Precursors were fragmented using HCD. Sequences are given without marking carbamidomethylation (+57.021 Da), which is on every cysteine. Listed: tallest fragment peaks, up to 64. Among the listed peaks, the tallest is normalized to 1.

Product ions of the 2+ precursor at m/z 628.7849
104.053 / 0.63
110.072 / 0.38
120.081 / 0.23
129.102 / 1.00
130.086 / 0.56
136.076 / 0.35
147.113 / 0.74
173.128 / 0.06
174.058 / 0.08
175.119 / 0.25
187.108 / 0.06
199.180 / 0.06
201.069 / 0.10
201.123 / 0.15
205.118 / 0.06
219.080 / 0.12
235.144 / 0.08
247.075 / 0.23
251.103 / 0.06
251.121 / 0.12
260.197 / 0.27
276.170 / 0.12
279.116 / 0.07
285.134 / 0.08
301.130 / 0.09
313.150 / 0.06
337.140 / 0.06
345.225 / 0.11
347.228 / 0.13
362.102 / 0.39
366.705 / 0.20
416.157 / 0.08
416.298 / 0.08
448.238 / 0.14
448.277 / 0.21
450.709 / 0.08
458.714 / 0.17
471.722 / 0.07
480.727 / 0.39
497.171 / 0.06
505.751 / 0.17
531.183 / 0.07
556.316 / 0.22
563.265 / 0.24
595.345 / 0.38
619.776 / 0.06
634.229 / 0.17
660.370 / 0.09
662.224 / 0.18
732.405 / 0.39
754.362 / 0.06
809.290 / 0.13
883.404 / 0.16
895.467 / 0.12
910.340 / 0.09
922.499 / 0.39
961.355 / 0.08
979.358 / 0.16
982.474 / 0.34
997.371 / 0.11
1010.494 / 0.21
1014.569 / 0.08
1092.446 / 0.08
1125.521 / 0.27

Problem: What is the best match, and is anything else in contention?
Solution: MDDYHFTSIK 99%

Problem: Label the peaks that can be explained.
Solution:
104.053: immonium M
110.072: immonium H
120.081: immonium F
129.102: y_1-H2O
130.086: y_1-NH3
136.076: immonium Y
147.113: y_1
173.128: internal SI-CO
201.123: internal SI
219.080: a_2
247.075: b_2
260.197: y_2
285.134: internal HF
301.130: internal YH
347.228: y_3
362.102: b_3
366.705: y_6 2+
416.157: internal DYH
448.238: y_7 2+
448.277: y_4
505.751: y_8 2+
531.183: internal DDYH
563.265: y_9 2+
595.345: y_5
619.776: prec-H2O 2+
634.229: a_5
662.224: b_5
732.405: y_6
809.290: b_6
895.467: y_7
910.340: b_7
979.358: b_8-H2O
997.371: b_8
1010.494: y_8
1092.446: b_9-H2O
1125.521: y_9